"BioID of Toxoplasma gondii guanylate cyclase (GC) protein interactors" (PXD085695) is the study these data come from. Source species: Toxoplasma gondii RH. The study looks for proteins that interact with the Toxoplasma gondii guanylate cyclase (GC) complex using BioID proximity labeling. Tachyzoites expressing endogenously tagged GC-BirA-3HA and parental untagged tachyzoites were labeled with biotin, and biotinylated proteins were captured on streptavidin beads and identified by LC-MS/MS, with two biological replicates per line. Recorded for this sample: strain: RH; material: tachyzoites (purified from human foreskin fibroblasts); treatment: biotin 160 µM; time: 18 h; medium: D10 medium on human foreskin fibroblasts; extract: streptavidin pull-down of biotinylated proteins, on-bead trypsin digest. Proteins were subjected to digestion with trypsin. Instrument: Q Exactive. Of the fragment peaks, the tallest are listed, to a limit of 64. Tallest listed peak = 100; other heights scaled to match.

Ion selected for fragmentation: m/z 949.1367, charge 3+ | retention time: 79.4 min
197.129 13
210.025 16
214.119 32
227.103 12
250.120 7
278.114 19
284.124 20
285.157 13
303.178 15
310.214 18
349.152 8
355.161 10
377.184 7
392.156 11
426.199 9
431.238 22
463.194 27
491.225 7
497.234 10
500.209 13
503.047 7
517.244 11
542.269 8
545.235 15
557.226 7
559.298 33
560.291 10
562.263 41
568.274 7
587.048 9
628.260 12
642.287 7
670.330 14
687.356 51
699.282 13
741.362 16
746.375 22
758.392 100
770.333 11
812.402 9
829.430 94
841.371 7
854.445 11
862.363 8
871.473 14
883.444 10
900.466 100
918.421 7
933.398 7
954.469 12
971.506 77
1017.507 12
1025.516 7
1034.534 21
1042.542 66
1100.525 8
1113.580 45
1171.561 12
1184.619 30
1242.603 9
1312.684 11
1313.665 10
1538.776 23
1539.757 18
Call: VNYNAPVLYGTDPEGAAAAAAAAQQQQR - 99%
Molecular formula: C122H189N37O42; Intensity explained: 82%; Source protein: ATP-binding cassette sub-family F member 1 (BN1205_010090, A0A0F7URF8); Residues the ladder does not order: V1-N2, P6-V7, G10-D12, P13-E14, G15-A16, Q27-R28
Identified fragments: [(197.129, "internal-PV"), (214.119, "b2"), (227.103, "internal-PE"), (250.120, "internal-NY-CO"), (278.114, "internal-NY"), (284.124, "internal-PEG"), (285.157, "internal-AAAA"), (303.178, "y2"), (310.214, "internal-PVL"), (349.152, "internal-YNA"), (355.161, "internal-PEGA"), (377.184, "b3"), (392.156, "internal-NYN"), (426.199, "internal-PEGAA"), (431.238, "y3"), (463.194, "internal-NYNA"), (491.225, "b4"), (497.234, "internal-PEGAAA"), (542.269, "y4-NH3"), (545.235, "b5-NH3"), (559.298, "y4"), (562.263, "b5"), (642.287, "b6-NH3"), (670.330, "y5-NH3"), (687.356, "y5"), (741.362, "b7-NH3"), (758.392, "b7"), (812.402, "y7-NH3"), (829.430, "y7"), (854.445, "b8-NH3"), (871.473, "b8"), (883.444, "y8-NH3"), (900.466, "y8"), (971.506, "y9"), (1017.507, "b9-NH3"), (1025.516, "y10-NH3"), (1034.534, "b9"), (1042.542, "y10"), (1113.580, "y11"), (1184.619, "y12"), (1312.684, "y14"), (1538.776, "y16")]